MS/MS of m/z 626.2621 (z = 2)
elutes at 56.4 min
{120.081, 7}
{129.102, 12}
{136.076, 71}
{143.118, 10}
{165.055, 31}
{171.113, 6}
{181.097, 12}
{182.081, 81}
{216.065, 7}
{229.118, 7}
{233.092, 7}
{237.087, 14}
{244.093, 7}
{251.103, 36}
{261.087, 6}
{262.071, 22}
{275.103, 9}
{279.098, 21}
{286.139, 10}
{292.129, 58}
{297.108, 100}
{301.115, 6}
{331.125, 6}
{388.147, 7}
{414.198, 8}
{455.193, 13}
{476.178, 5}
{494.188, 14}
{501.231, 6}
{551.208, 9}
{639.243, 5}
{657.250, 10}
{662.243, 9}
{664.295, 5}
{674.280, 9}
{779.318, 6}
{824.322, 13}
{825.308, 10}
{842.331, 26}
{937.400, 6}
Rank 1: YQYSDQGIDY
How sure: very strong
Mods: none
Calculated mass: 1250.5091 Da
Explained intensity: 78%
Backbone bonds with an ion: 6 of 9
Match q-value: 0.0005
Taxon: Homo sapiens
Neutral mass: 1250.510 Da
Residues whose order the peaks leave open: Y1-Q2, S4-D5, Q6-G7
Peaks accounted for:
{120.081, 7} <n/a>
{129.102, 12} <n/a>
{136.076, 71} <imm. Y>
{143.118, 10} <internal GI-CO>
{165.055, 31} <n/a>
{171.113, 6} <internal GI>
{181.097, 12} <n/a>
{182.081, 81} <y(1)>
{216.065, 7} <n/a>
{229.118, 7} <internal ID>
{233.092, 7} <internal YS-H2O>
{237.087, 14} <n/a>
{244.093, 7} <internal DQ>
{251.103, 36} <internal YS>
{261.087, 6} <n/a>
{262.071, 22} <n/a>
{275.103, 9} <b(2)-NH3>
{279.098, 21} <y(2)-H2O>
{286.139, 10} <internal GID>
{292.129, 58} <b(2)>
{297.108, 100} <y(2)>
{301.115, 6} <internal DQG>
{331.125, 6} <internal SDQ>
{388.147, 7} <internal SDQG>
{414.198, 8} <internal DQGI>
{455.193, 13} <b(3)>
{476.178, 5} <n/a>
{494.188, 14} <internal QYSD>
{501.231, 6} <n/a>
{551.208, 9} <n/a>
{639.243, 5} <b(5)-H2O>
{657.250, 10} <b(5)>
{662.243, 9} <n/a>
{664.295, 5} <n/a>
{674.280, 9} <n/a>
{779.318, 6} <y(7)-H2O>
{824.322, 13} <b(7)-H2O>
{825.308, 10} <b(7)-NH3>
{842.331, 26} <b(7)>
{937.400, 6} <b(8)-H2O>

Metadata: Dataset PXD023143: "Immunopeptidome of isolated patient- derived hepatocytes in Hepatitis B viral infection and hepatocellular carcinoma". Biological source: Homo sapiens. Sample details: extract: HLA-I bound peptides (immunoprecipitation). Take into account that no protease digestion was applied to these peptides. Recorded with HCD fragmentation (instrument: Orbitrap Fusion Lumos).